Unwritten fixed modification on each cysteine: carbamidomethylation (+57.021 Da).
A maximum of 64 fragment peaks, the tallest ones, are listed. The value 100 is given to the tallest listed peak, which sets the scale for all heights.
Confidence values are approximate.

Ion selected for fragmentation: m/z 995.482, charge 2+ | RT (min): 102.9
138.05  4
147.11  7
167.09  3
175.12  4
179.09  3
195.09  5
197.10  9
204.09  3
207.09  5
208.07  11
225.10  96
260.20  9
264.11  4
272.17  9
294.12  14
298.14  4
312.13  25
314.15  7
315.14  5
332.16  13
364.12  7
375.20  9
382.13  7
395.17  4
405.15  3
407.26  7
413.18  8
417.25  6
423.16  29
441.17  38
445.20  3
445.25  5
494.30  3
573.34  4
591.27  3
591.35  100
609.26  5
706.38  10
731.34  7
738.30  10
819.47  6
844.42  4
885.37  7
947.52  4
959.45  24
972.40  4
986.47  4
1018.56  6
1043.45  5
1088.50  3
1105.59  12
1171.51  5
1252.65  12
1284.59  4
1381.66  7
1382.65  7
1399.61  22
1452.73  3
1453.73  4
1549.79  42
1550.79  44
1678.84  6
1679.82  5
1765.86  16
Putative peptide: SHSEPAEFSAQLDPSFIK (prob. 0.99)
Chemical formula: C89H132N22O30
Calculated monoisotopic mass: 1988.9480 Da
Cleavages seen: 16 of 17
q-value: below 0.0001
Organism: Mus musculus
Identified fragments: 147.11 [y1]; 197.10 [a2]; 207.09 [b2-H2O]; 225.10 [b2]; 260.20 [y2]; 294.12 [b3-H2O]; 298.14 [int EPA]; 312.13 [b3]; 314.15 [int PSF-H2O]; 332.16 [int PSF]; 407.26 [y3]; 413.18 [a4]; 423.16 [b4-H2O]; 441.17 [b4]; 445.25 [int PSFI]; 494.30 [y4]; 573.34 [y5-H2O]; 591.35 [y5]; 609.26 [b6]; 706.38 [y6]; 738.30 [b7]; 885.37 [b8]; 947.52 [y8]; 972.40 [b9]; 986.47 [parent-H2O^2+]; 1018.56 [y9]; 1043.45 [b10]; 1105.59 [y10]; 1171.51 [b11]; 1252.65 [y11]; 1284.59 [b12]; 1399.61 [b13]; 1452.73 [y13]; 1453.73 [y13 isotope]; 1549.79 [y14]; 1550.79 [y14 isotope]; 1678.84 [y15]; 1765.86 [y16]

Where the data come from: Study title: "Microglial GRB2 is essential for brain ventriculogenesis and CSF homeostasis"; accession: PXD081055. Sample origin: Mus musculus. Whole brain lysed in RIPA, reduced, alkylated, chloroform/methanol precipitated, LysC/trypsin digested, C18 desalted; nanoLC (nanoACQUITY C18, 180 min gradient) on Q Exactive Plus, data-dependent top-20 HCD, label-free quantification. Recorded for this sample: material: whole brain; genotype: microglia-specific Grb2 knockout (Cx3cr1-Cre Grb2 fl/fl); health: hydrocephalus. Proteolysis: trypsin. The peptide ions were fragmented by HCD; the mass spectrometer was Q Exactive Plus.